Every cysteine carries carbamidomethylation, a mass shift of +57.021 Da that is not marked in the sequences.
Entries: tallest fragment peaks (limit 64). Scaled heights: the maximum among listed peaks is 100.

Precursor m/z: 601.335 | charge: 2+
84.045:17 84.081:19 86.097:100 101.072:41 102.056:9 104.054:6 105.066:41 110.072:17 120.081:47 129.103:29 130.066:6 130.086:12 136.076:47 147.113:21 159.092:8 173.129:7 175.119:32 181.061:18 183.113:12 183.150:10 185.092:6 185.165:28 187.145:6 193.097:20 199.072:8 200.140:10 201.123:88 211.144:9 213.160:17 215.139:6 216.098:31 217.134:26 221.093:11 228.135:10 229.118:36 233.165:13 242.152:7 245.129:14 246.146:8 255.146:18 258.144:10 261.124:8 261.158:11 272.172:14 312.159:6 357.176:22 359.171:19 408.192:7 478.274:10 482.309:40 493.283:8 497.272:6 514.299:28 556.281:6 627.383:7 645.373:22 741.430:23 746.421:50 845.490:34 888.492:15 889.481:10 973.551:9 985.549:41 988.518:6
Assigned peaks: {"86.097": "imm L/I", "201.123": "a2", "746.421": "y6", "136.076": "imm Y", "101.072": "imm Q", "482.309": "y4", "229.118": "b2", "845.490": "y7", "175.119": "y1", "645.373": "y5", "357.176": "b3", "255.146": "y2-NH3", "84.045": "imm Q-NH3", "272.172": "y2", "200.140": "internal-QV-CO", "228.135": "internal-QV", "478.274": "y8-H2O 2+", "183.150": "internal-PL-CO", "973.551": "y8", "211.144": "internal-PL", "261.124": "internal-YP", "242.152": "internal-LQ"}
Call: DLQVTYPLPR
Certainty: firm
PTMs: none
Formula: C55H88N14O16
Matched intensity: 49%
Bond coverage: 7 of 9
Protein: Ubiquitin carboxyl-terminal hydrolase 47 (CELE_T05H10.1, Q22240)
Protein positions: 1257-1266
Neutral mass: 1200.655 Da

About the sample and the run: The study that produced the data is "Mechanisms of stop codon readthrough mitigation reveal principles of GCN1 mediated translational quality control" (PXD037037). The study's record names Caenorhabditis elegans and Homo sapiens. Proteins were digested with trypsin. The measurements used Q Exactive HF as the mass spectrometer and HCD for fragmentation.